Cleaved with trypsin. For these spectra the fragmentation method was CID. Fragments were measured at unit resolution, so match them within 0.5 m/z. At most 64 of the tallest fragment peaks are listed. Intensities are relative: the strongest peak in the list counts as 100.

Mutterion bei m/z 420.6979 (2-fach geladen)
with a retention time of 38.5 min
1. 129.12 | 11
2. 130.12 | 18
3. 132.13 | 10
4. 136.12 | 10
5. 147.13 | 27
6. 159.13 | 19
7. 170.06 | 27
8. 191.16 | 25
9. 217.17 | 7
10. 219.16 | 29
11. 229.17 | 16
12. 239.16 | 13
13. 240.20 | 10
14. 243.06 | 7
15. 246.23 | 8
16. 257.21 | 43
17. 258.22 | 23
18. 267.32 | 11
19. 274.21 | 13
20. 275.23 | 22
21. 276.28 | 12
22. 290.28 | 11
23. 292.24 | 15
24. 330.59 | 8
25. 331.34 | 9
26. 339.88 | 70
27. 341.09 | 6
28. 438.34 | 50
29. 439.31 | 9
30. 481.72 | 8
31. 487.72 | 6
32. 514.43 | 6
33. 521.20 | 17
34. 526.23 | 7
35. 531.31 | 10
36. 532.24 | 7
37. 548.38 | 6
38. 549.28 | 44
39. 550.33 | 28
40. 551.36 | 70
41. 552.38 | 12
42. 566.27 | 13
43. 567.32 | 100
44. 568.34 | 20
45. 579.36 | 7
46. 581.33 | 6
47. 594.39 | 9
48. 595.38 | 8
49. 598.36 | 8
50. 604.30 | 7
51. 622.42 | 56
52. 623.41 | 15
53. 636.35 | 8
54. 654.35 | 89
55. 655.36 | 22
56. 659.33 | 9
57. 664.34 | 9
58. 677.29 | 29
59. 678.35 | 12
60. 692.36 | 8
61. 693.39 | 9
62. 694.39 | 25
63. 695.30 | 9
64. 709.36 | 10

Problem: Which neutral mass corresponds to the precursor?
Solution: With 1.00728 as the proton mass, (m/z − 1.00728) × 2 = 839.381 Da.

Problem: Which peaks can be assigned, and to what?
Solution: 147.13 y1 +K | 551.36 y4 +FQE | 622.42 y5 +A | 709.36 y6 +S | 219.16 b2 +MS | 290.28 b3 +A | 694.39 b6 +FQE | 129.12 y1-H2O | 130.12 y1-NH3 | 604.30 y5-H2O | 692.36 y6-NH3 | 548.38 b5-NH3 | 677.29 b6-NH3 | 191.16 a2 | 552.38 y4 13C | 623.41 y5 13C | 678.35 b6-NH3 13C | 695.30 b6 13C

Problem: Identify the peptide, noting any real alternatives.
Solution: MSAFQEK, secure